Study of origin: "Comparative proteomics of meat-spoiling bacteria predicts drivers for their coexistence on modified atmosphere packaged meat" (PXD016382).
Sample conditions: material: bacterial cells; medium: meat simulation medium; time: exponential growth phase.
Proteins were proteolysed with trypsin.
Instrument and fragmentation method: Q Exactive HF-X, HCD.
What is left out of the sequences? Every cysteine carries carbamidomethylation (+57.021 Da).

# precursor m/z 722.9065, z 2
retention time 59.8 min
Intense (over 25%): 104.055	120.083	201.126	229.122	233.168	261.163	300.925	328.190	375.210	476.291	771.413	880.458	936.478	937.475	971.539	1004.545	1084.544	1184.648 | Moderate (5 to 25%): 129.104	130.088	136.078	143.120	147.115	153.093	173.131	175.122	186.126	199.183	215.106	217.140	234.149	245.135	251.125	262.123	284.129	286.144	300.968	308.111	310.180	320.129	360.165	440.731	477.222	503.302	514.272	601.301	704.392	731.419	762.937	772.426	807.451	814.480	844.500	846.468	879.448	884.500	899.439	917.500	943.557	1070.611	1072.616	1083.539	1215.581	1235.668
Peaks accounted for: y1 147.115 | y2 310.180 | y4 514.272 | y5 601.301 | y7 771.413 | y8 884.500 | y9 971.539 | y10 1070.611 | y11 1184.648 | b2 261.163 | b3 375.210 | b7 731.419 | b8 844.500 | y1-H2O 129.104 | y1-NH3 130.088 | a2 233.168 | Imm-F 120.083 | Imm-Y 136.078
Candidate: IFNVSLGISGFYK
How sure: 0.99
Precursor mass error: +15.4 ppm | Explained intensity: 33% | Bond coverage: 10 of 12 | Protein: Endonuclease GajA/Old nuclease/RecF-like AAA domain-containing protein (CNY62_01350, A0A1D2LT89) | Position in protein: 442-454 | Protein's organism: Brochothrix thermosphacta | Observed mass: 1443.798 Da | Order not fixed by the main ion series: I1-F2, G10-F11
Likely also present: DIMFGPMNFGVSK [z=2] - b2 229.122 | y2 234.149 | b3 360.165 | y8 879.448 | y9 936.478 | y10 1083.539